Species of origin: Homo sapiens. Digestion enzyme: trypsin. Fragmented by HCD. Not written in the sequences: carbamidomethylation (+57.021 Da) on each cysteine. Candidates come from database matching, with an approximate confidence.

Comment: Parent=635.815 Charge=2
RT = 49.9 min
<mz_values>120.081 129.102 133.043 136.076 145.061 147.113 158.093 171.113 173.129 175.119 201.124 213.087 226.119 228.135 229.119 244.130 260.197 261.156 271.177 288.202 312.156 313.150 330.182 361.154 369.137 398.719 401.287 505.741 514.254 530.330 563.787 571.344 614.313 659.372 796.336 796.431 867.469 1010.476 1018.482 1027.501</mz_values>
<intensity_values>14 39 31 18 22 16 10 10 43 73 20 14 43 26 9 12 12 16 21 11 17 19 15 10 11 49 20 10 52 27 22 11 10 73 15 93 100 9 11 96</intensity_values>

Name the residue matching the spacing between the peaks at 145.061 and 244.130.
Subtraction gives 99.069, which matches the residue mass of valine (V) (99.068).

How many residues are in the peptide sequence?
Peptide length = 10 residues.

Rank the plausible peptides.
1) (+43.01)-TVCAHEELLR, 0.99

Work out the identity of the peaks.
175.119 is y(1) | 288.202 is y(2) | 401.287 is y(3) | 530.330 is y(4) | 659.372 is y(5) | 796.431 is y(6) | 398.719 is y(6)++ | 867.469 is y(7) | 1027.501 is y(8) | 514.254 is y(8)++ | 563.787 is y(9)++ | 145.061 is b(1) | 244.130 is b(2) | 158.093 is y(1)-NH3 | 271.177 is y(2)-NH3 | 1010.476 is y(8)-NH3 | 505.741 is y(8)-NH3++ | 226.119 is b(2)-H2O | 369.137 is internal CAH | 133.043 is imm(C(cam))

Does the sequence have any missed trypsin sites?
No site was missed.

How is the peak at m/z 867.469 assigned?
The signal at m/z 867.469 corresponds to y(7), namely the last 7 residues (AHEELLR), charge 1+.

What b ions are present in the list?
b1 and b2.

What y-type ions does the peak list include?
y1, y2, y3, y4, y5, y6, y7, y8 and y9.